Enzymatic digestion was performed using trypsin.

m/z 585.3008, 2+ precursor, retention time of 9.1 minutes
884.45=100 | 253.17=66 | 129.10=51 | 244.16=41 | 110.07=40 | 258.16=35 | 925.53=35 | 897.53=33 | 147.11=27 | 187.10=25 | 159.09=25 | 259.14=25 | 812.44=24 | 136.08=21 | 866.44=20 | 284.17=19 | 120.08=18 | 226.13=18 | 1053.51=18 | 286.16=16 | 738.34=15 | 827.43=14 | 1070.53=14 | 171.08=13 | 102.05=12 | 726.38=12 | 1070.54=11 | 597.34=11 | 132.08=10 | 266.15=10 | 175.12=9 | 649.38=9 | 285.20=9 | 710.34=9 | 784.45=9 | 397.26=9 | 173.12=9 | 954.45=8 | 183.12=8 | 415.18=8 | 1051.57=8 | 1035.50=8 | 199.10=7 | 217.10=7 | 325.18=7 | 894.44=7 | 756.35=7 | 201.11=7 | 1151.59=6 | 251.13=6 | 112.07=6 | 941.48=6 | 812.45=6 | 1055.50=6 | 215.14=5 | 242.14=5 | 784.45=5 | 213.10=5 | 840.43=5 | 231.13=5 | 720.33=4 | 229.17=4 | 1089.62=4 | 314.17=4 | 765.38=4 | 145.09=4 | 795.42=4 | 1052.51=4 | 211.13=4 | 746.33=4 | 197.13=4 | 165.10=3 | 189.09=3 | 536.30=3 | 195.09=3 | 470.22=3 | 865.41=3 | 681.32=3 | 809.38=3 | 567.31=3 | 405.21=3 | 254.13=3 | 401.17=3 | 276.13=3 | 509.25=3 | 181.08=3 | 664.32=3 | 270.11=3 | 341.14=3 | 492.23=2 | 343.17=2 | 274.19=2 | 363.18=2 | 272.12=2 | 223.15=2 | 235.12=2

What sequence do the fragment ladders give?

Converting the precursor at m/z 585.3008 (2+) to neutral mass gives 1168.587 Da.

y series, read from the C-terminus, starting from water plus a proton (19.018):
y2 284.17: +265.15 = a gap that could be H + K
y3 397.26: +113.09 = L/I
y5 597.34: +200.08 = a gap that could be A + E, or C + P
y6 726.38: +129.04 = E
y7 827.43: +101.05 = T
y8 884.45: +57.02 = G
y9 1070.53: +186.08 = W
Between the last y ion and the whole peptide (MH+): 99.06 = V

b series (read from the N-terminus; start 1.007, a proton):
b2 286.16: +285.15 = a gap that could be E + R, or V + W
b3 343.17: +57.01 = G

That gives VWGTE[gap 200.08]L[gap 265.15]; these steps do not settle the rest. Mass does not tell L from I, so L stands for either.

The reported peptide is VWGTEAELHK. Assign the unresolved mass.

Gap 200.08 -> AE (200.080)
Gap 265.15 -> HK (265.154)
Its calculated mass is 1168.588 Da, and the precursor gives 1168.587.

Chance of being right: 99%
Ion assignments: 102.05 [immonium E]; 110.07 [immonium H]; 159.09 [immonium W]; 258.16 [a2]; 284.17 [y2]; 286.16 [b2]; 314.17 [int(AEL)]; 343.17 [b3]; 397.26 [y3]; 405.21 [y7-H2O++]; 597.34 [y5]; 726.38 [y6]; 827.43 [y7]; 866.44 [y8-H2O]; 884.45 [y8]; 1052.51 [y9-H2O]; 1053.51 [y9-NH3]; 1070.53 [y9]